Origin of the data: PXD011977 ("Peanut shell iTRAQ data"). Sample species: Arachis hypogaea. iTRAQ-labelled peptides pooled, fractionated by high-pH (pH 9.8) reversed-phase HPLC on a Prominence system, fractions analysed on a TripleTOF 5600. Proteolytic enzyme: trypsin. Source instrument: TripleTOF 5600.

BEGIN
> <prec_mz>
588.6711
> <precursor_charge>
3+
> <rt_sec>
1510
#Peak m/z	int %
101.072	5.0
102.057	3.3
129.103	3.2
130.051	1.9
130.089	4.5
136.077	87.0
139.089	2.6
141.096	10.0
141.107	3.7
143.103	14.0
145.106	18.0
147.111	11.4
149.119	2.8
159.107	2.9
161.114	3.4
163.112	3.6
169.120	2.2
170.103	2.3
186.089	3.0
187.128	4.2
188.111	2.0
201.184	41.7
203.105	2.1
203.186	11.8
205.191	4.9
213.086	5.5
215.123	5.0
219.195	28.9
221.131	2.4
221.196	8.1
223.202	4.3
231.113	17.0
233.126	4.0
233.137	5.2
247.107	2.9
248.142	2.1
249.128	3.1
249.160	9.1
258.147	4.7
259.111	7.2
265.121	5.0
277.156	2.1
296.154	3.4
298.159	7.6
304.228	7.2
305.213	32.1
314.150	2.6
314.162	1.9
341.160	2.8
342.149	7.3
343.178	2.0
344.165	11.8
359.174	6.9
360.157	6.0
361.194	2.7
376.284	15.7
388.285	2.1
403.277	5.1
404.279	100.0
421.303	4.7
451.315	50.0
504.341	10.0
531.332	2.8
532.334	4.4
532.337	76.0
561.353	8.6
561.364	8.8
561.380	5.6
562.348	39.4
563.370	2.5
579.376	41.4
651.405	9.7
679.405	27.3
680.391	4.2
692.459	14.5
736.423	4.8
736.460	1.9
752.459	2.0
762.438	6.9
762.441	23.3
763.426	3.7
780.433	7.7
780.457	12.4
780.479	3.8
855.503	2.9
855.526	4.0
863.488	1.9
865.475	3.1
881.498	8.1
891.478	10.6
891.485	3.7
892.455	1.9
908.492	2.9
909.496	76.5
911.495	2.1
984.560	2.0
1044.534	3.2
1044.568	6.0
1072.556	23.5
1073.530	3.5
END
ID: [+304.2054]-VQFTEYIQK[+304.2054] (almost certain, 99%)
Mods: an iTRAQ 8-plex tag on the N-terminus and an iTRAQ 8-plex tag on K9
Elemental formula: C68[13C]14H130N18[15N]2O22
Matched intensity: 62%
Cleavages seen: 8 of 8
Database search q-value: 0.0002
Neutral mass: 1762.991 Da
Assigned peaks:
y1+ 451.315
y2+ 579.376
y3+ 692.459
y4+ 855.526
y5+ 984.560
b1+ 404.279
b2+ 532.337
b3+ 679.405
b4+ 780.457
b5+ 909.496
b6+ 1072.556
y2-H2O+ 561.364
y2-NH3+ 562.348
b4-H2O+ 762.441
b4-NH3+ 763.426
b5-H2O+ 891.485
a1+ 376.284
a2+ 504.341
a3+ 651.405
a4+ 752.459
a5+ 881.498
a6+ 1044.568
internal-YI-CO 249.160
internal-YI 277.156
Imm-Y 136.077
tag ion 305.213